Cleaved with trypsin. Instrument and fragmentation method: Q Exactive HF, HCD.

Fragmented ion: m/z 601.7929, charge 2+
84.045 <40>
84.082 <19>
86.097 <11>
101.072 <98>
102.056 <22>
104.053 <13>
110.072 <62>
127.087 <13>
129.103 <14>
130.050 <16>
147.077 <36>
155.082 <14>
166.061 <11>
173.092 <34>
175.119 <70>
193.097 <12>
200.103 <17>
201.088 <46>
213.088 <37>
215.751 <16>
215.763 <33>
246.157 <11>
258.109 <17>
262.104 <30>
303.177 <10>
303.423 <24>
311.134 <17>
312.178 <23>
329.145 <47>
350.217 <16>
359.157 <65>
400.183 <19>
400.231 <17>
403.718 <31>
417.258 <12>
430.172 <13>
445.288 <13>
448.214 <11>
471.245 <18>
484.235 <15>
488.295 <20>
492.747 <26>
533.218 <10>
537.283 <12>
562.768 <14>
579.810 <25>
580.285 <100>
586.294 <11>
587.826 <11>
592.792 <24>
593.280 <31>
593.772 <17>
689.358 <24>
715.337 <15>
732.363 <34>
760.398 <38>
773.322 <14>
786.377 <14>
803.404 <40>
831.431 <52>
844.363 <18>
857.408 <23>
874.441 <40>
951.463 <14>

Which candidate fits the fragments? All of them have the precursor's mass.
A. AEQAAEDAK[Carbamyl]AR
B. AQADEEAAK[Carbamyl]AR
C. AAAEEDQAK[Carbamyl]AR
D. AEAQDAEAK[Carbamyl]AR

Selected: A, AEQAAEDAK[Carbamyl]AR. Tally of matched b and y ions: 10 for A, 5 for B, 4 for C and 7 for D.

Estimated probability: 0.90
Fragment ions:
y1: 175.119
y2: 246.157
y3: 417.258
y4: 488.295
y6: 732.363
y7: 803.404
y8: 874.441
b2: 201.088
b3: 329.145
b4: 400.183
y3-NH3: 400.231
y5-NH3: 586.294
y6-NH3: 715.337
y7-NH3: 786.377
y8-NH3: 857.408
y9-H2O(2+): 492.747
b3-H2O: 311.134
a2: 173.092
p-H2O(2+): 592.792
p-NH3(2+): 593.280
immonium E-H2O: 84.045
immonium Q: 101.072
immonium E: 102.056